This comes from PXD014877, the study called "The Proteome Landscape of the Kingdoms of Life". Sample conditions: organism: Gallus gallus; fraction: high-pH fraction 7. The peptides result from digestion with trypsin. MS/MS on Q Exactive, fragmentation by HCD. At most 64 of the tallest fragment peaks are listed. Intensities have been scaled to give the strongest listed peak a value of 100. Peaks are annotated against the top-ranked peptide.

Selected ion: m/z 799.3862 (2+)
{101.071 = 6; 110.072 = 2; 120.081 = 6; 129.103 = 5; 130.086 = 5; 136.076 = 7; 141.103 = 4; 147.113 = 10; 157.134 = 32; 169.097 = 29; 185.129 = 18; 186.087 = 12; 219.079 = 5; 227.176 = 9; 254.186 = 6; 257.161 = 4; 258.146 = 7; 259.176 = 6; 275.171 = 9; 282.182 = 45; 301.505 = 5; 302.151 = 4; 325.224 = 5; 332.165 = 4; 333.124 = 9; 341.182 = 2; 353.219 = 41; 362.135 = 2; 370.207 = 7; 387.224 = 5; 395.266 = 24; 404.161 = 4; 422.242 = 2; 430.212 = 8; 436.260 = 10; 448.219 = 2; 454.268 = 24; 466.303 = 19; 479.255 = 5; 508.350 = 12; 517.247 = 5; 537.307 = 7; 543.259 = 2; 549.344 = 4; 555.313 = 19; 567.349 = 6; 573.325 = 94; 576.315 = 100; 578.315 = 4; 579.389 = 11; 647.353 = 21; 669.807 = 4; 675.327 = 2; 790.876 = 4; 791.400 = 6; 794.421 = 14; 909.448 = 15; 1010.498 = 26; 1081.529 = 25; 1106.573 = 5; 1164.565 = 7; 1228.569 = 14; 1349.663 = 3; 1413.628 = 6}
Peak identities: 101.071 [immonium Q]; 120.081 [immonium F]; 129.103 [y1-H2O]; 130.086 [y1-NH3]; 141.103 [internal AP-CO]; 147.113 [y1]; 157.134 [a2]; 169.097 [internal AP]; 185.129 [b2]; 186.087 [internal GQ]; 219.079 [internal M[Oxidation]A]; 257.161 [y2-H2O]; 258.146 [y2-NH3]; 275.171 [y2]; 302.151 [internal PGF]; 333.124 [internal GQM[Oxidation]]; 370.207 [b4]; 404.161 [internal GQM[Oxidation]A]; 422.242 [y3]; 430.212 [internal PGFQ]; 479.255 [y4]; 517.247 [b5]; 576.315 [y5]; 647.353 [y6]; 669.807 [y12-H2O^2]; 790.876 [precursor-NH3^2]; 794.421 [y7]; 909.448 [y8]; 1010.498 [y9]; 1081.529 [y10]; 1164.565 [y11-CH4SO]; 1228.569 [y11]
Shortlist:
  AIGQM[Oxidation]ATDFAPGFQK	0.99
Mods: oxidation on M5; Monoisotopic mass: 1596.7606 Da; Error: -1.7 ppm; Intensity explained: 52%; Protein: Importin-5 (IPO5, A0A8V0XP15); Location: 484-498; Protein's organism: Gallus gallus; Observed mass: 1596.758 Da; Termini: one end was not made by the enzyme; Residues whose order the peaks leave open: A1-I2, G3-Q4